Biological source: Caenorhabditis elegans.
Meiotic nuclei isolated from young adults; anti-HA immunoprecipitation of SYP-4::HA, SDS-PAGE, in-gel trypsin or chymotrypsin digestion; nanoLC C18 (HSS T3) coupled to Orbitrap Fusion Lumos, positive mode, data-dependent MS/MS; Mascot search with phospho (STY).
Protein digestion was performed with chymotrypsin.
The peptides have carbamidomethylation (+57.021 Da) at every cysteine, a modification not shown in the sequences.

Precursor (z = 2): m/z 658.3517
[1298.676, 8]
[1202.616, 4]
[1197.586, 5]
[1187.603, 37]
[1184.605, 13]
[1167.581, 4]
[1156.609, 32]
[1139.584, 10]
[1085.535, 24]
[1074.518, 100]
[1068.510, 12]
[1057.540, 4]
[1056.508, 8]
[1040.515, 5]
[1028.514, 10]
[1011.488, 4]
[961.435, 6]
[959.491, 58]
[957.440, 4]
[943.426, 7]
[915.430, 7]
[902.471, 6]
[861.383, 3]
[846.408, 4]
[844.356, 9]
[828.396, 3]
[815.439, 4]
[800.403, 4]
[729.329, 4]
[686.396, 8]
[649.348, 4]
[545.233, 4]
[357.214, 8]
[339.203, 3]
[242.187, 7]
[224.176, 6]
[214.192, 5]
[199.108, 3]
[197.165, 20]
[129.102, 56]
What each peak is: y6 (686.396) | y7 +E (815.439) | y8 +S (902.471) | y9 +G (959.491) | y10 +D (1074.518) | y11 +I (1187.603) | b2 +KI (242.187) | b3 +D (357.214) | b9 (1028.514) | b10 +G (1085.535) | b11 +V (1184.605) | y10-H2O (1056.508) | b2-H2O (224.176) | b3-H2O (339.203) | b9-NH3 (1011.488) | b10-NH3 (1068.510) | b11-NH3 (1167.581) | a2 (214.192) | a10 (1057.540) | a11 (1156.609) | parent-H2O²⁺ (649.348)
Candidate: KIDGSERQNGVL - 99%
Chemical formula: C54H94N18O20 | Theoretical neutral mass: 1314.6892 Da | Precursor error: -0.3 ppm | Cleavages seen: 9 of 11 | Precursor neutral mass: 1314.689 Da | Residues the ladder does not order: R7-N9